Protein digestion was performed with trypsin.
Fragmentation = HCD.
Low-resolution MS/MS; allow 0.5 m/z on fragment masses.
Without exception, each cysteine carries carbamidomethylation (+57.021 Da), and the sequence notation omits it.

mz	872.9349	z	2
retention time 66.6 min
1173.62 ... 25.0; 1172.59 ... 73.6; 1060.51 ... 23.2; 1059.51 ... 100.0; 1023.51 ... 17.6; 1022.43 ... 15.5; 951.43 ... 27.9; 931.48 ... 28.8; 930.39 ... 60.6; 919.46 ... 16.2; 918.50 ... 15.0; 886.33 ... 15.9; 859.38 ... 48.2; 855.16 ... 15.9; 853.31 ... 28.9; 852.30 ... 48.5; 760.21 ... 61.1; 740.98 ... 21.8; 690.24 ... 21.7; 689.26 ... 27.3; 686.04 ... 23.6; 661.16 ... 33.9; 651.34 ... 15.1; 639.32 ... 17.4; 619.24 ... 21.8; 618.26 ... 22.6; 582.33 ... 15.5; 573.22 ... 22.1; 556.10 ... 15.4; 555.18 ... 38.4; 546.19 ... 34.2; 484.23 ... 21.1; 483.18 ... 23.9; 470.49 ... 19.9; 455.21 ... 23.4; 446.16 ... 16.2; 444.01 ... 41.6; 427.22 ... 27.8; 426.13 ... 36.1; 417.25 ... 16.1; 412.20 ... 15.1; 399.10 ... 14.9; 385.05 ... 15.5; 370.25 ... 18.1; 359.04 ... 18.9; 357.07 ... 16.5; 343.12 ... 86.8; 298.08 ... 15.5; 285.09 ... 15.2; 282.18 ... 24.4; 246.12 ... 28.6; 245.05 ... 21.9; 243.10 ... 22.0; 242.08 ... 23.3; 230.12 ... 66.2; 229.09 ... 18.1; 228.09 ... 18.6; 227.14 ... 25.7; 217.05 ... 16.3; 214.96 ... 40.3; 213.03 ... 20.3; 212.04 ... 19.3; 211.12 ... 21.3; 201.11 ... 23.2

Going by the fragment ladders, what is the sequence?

For precursor m/z 872.9349 and charge 2+: neutral mass 1743.855 Da.

Reading from the C-terminal end, the y series starts at water plus a proton (19.018):
y? 417.25: +398.23 = an open gap
y? 546.19: +128.94 = E
y? 661.16: +114.97 = D
y? 760.21: +99.05 = V
y? 859.38: +99.17 = V
y? 930.39: +71.01 = A
y? 1059.51: +129.12 = E
y? 1172.59: +113.08 = L/I
The gap from the last y ion to the whole peptide (MH+) is 572.27, which corresponds to an open gap

For the b series, read from the N-terminus and start from a proton (1.007):
b2 214.96: +213.95 = perhaps D + V, or L/I + T (order unknown)
b3 343.12: +128.16 = K/Q
b4 444.01: +100.89 = T
b5 573.22: +129.21 = E
b6 686.04: +112.82 = L/I
b8 886.33: +200.29 = perhaps A + E, or L/I + S, or T + V (order unknown)

From these steps alone: <gap 213.95>(K/Q)TELEAVVDE<gap 398.23>. Each L may be isoleucine.

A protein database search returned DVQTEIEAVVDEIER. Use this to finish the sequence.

Gap 213.95 -> DV (214.095)
Gap 398.23 -> IER (398.228)
Calculated mass 1743.853 Da; observed 1743.855 Da.

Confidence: 0.99
Identified fragments:
* 417.25 = y3+
* 546.19 = y4+
* 661.16 = y5+
* 760.21 = y6+
* 859.38 = y7+
* 930.39 = y8+
* 1059.51 = y9+
* 1172.59 = y10+
* 651.34 = y11++
* 214.96 = b2+
* 343.12 = b3+
* 444.01 = b4+
* 573.22 = b5+
* 686.04 = b6+
* 886.33 = b8+
* 399.10 = y3-H2O+
* 426.13 = b4-H2O+
* 555.18 = b5-H2O+
* 931.48 = y8+ iso1
* 1060.51 = y9+ iso1
* 1173.62 = y10+ iso1